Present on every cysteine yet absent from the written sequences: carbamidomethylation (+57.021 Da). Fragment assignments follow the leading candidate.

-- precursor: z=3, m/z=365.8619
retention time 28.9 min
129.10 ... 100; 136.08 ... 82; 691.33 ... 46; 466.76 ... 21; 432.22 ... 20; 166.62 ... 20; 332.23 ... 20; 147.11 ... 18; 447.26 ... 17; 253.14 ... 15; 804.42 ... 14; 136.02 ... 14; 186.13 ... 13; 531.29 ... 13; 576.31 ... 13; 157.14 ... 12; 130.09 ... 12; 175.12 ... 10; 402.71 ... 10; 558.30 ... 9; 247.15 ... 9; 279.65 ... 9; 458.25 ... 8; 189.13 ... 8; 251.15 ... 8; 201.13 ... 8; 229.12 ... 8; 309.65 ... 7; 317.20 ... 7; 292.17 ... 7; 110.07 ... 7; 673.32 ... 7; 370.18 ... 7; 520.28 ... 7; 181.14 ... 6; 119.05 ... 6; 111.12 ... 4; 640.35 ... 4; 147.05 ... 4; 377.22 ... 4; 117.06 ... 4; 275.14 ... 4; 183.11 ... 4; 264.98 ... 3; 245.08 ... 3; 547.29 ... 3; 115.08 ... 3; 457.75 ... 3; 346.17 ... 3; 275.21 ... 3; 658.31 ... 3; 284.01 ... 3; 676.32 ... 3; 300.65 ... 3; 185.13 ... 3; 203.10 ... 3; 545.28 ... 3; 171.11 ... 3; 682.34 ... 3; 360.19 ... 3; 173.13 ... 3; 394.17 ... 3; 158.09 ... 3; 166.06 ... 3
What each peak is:
| m/z | ion |
|---|---|
| 129.10 | y1-H2O |
| 130.09 | y1-NH3 |
| 136.08 | Imm-Y |
| 147.11 | y1 |
| 166.62 | y3^2 |
| 186.13 | int(GK) |
| 201.13 | int(ID-CO) |
| 229.12 | int(ID) |
| 245.08 | int(DE) |
| 275.14 | b2-NH3 |
| 275.21 | y2 |
| 279.65 | y5-H2O^2 |
| 292.17 | b2 |
| 332.23 | y3 |
| 346.17 | y6^2 |
| 360.19 | prec-NH3^3 |
| 402.71 | y7^2 |
| 447.26 | y4 |
| 457.75 | y8-H2O^2 |
| 458.25 | y8-NH3^2 |
| 466.76 | y8^2 |
| 520.28 | b4 |
| 558.30 | y5-H2O |
| 576.31 | y5 |
| 673.32 | y6-H2O |
| 691.33 | y6 |
| 804.42 | y7 |
Putative peptide: YKIDEDGKK - 0.99
Calculated mass: 1094.5608 Da; Precursor mass error: +2.8 ppm; Neutral mass: 1094.564 Da; Stretches of unproven order: none

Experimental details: The sample was sourced from Homo sapiens. Which fragmentation method? HCD.